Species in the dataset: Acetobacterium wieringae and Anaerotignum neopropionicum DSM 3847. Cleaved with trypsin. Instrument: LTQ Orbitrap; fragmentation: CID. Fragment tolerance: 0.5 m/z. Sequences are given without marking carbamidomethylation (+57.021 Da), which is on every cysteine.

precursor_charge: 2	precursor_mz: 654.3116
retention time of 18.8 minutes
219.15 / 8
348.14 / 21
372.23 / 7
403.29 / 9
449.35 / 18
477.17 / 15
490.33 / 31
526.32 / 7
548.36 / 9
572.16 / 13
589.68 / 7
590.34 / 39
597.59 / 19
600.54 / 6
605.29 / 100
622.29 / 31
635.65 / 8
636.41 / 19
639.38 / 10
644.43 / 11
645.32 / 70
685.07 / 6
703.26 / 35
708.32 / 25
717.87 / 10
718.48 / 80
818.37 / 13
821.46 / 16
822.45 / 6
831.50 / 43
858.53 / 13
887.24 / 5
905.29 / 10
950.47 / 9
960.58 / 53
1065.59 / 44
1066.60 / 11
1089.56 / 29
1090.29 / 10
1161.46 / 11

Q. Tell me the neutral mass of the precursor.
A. Taking the proton mass 1.00728 off the m/z and then multiplying by 2 gives 1306.609 Da.

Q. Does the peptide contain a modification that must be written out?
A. Yes: oxidation on M1.

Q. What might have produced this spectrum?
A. M(ox)AEELIDSGQAK
Conf.: 0.99

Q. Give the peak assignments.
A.
605.29 → y6
718.48 → y7
645.32 → parent-18^2
960.58 → y9
831.50 → y8
590.34 → b5
703.26 → b6
490.33 → y5
1089.56 → y10
348.14 → b3
477.17 → b4
572.16 → b5-18
818.37 → b7
1161.46 → b11
905.29 → b8
403.29 → y4
219.15 → b2